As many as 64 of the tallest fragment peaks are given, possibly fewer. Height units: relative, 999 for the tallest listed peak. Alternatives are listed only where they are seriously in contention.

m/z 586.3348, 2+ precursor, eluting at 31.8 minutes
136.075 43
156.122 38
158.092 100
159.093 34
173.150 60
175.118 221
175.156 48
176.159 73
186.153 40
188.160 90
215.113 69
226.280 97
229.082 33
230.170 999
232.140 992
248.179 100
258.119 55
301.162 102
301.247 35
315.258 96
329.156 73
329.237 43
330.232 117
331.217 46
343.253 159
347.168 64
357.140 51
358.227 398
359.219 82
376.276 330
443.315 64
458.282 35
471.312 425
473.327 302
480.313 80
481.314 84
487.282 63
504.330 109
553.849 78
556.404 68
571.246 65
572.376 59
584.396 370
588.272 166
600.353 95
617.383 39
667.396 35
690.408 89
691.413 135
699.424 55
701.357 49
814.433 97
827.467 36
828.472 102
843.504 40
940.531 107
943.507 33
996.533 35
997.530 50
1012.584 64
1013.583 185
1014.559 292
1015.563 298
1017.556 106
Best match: [+229.1629]-QLLPSGN[+0.9840]GR - 98%
PTMs: a TMT 6/10/11-plex tag on the N-terminus and deamidation on N7
Monoisotopic mass: 1170.6560 Da
Precursor error: -0.8 ppm
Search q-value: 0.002
Protein's organism: Homo sapiens
Neutral mass: 1170.655 Da
Order taken from the database: P4-G6
What each peak is: 158.092 y1-NH3 | 175.118 y1 | 215.113 y2-NH3 | 230.170 whole tag | 232.140 y2 | 329.156 y3-H2O | 330.232 a1 | 347.168 y3 | 357.140 internal-PSGN[+0.9840] | 358.227 b1 | 443.315 a2 | 471.312 b2 | 556.404 a3 | 571.246 y6-NH3 | 584.396 b3 | 588.272 y6 | 701.357 y7 | 814.433 y8 | 940.531 b7

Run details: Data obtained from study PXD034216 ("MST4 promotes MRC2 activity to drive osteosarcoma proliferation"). organism=Homo sapiens. Sample details: strain: SaOS-2; material: osteosarcoma cells; tmt mix: MST4 overexpression and empty vector control, three replicates each. Protease for the digest: trypsin. Spectra from Orbitrap Fusion, fragmentation method HCD.